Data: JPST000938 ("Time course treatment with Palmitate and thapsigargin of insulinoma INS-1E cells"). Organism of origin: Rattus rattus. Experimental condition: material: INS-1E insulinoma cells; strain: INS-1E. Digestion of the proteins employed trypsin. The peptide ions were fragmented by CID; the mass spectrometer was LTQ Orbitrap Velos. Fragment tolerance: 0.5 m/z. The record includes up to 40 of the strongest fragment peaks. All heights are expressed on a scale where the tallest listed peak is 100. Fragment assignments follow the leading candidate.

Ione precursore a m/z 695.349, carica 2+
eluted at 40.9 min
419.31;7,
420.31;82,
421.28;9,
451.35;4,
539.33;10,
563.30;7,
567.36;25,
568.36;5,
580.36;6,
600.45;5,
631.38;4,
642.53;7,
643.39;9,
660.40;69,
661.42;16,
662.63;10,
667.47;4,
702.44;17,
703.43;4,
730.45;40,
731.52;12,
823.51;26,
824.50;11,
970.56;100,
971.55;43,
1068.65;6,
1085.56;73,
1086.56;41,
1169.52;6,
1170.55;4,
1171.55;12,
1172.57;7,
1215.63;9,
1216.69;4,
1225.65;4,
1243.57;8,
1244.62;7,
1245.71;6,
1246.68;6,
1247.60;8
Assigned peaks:
- 420.31: b1
- 421.28: b1 isotope
- 539.33: a2
- 563.30: y5
- 567.36: b2
- 568.36: b2 isotope
- 642.53: y6-H2O
- 643.39: y6-NH3
- 660.40: y6
- 661.42: y6 isotope
- 702.44: a3
- 730.45: b3
- 731.52: b3 isotope
- 823.51: y7
- 824.50: y7 isotope
- 970.56: y8
- 971.55: y8 isotope
- 1068.65: b7-H2O
- 1215.63: b8
- 1216.69: b8 isotope
Assignment: [iTRAQ8plex]-DFYPGTTER
Assignment confidence: near certain
Modified residues: an iTRAQ 8-plex tag on the N-terminus
Chemical formula: C55[13C]7H92N15[15N]O20
Calculated monoisotopic mass: 1388.6879 Da
Matched intensity: 69%
Measured neutral mass: 1388.683 Da
Residues the ladder does not order: G5-E8